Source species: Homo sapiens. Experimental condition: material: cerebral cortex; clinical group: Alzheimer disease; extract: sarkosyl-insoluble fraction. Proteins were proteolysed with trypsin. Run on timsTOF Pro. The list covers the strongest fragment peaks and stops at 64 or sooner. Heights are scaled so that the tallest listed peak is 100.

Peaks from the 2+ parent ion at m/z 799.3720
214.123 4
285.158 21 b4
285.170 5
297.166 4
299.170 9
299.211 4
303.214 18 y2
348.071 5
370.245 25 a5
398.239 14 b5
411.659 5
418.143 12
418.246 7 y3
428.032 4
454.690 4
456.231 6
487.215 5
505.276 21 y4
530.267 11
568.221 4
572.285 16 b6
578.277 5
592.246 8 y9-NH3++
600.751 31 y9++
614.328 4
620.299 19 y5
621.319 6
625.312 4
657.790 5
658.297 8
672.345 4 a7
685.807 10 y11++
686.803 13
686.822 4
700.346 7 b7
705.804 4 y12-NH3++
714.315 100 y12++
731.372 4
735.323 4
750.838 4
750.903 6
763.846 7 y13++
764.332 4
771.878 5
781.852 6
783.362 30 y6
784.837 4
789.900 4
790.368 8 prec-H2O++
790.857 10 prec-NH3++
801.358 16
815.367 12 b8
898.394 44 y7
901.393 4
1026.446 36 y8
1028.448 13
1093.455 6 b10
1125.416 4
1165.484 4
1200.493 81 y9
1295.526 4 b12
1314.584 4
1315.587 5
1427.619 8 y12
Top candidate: AVGGIC(+71.04)QDYDSDKR
Confidence: 99%
Chemical formula: C65H104N20O25S; Theoretical neutral mass: 1596.7202 Da; Precursor mass error: +5.8 ppm; Explained intensity: 71%; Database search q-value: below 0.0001; Protein match: Copine-6 (CPNE6, O95741); Residues: 343-356; Taxon: Homo sapiens; Residues the ladder does not order: K13-R14